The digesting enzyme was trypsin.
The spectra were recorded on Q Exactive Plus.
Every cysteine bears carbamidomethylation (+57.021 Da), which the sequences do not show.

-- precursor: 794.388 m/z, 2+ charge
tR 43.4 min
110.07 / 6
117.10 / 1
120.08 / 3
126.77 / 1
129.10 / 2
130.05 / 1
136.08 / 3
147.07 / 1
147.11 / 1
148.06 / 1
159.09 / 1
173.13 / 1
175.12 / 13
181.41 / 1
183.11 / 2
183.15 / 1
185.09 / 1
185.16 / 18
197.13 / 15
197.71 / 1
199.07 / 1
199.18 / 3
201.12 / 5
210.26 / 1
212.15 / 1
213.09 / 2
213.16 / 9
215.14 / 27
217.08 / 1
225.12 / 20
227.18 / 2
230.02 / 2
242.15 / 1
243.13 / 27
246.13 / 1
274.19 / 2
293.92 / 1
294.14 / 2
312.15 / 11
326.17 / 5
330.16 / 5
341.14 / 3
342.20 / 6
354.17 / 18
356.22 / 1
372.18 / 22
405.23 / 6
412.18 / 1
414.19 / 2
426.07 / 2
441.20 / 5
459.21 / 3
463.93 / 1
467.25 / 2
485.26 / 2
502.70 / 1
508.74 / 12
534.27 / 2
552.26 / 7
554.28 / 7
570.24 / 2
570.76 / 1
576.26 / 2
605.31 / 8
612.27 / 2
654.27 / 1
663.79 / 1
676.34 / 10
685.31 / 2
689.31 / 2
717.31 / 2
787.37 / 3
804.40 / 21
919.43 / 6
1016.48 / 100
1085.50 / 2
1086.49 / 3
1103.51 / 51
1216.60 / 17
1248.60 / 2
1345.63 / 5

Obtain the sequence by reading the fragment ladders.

The precursor is at m/z 794.388, its charge is 2+, and its neutral mass is 1586.761 Da.

y-ion series, C-terminus onward, starting at 19.018 (water plus a proton):
y1 175.12: +156.10 = R
y2 274.19: +99.07 = V
y3 405.23: +131.04 = M
y4 534.27: +129.04 = E
y5 605.31: +71.04 = A
y6 676.34: +71.03 = A
y7 804.40: +128.06 = Q
y8 919.43: +115.03 = D
y9 1016.48: +97.05 = P
y10 1103.51: +87.03 = S
y11 1216.60: +113.09 = L/I
y12 1345.63: +129.03 = E
Last y -> MH+ (whole peptide): 242.14 = possibly E + L/I, or K + N (order not shown)

b series, N-terminal end first, starting from the mass of a proton (1.007):
b2 243.13: +242.12 = possibly E + L/I, or K + N (order not shown)
b3 372.18: +129.05 = E
b4 485.26: +113.08 = L/I

Partial sequence: (242.12 Da)ELSPDQAAEMVR. Each L may be isoleucine.

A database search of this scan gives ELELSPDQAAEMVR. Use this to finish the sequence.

- EL: calculated 242.127, observed 242.12
Its calculated mass is 1586.761 Da, and the precursor gives 1586.761.

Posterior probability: 99%
Fragment matches: 1016.48 = y9 | 1103.51 = y10 | 215.14 = a2 | 243.13 = b2 | 372.18 = b3 | 804.40 = y7 | 225.12 = b2-18 | 354.17 = b3-18 | 1216.60 = y11 | 175.12 = y1 | 508.74 = y9^2 | 312.15 = int ELS-18 | 676.34 = y6 | 605.31 = y5 | 552.26 = y10^2 | 554.28 = b5-18 | 405.23 = y3 | 919.43 = y8 | 1345.63 = y12 | 330.16 = int ELS | 201.12 = int LS | 787.37 = y7-17 | 341.14 = int PDQ | 1086.49 = y10-17 | 534.27 = y4 | 467.25 = b4-18 | 1085.50 = y10-18 | 213.09 = int PD | 274.19 = y2 | 485.26 = b4 | 183.11 = int LS-18 | 412.18 = int PDQA | 356.22 = int LEL | 173.13 = int LS-28 | 185.09 = int SP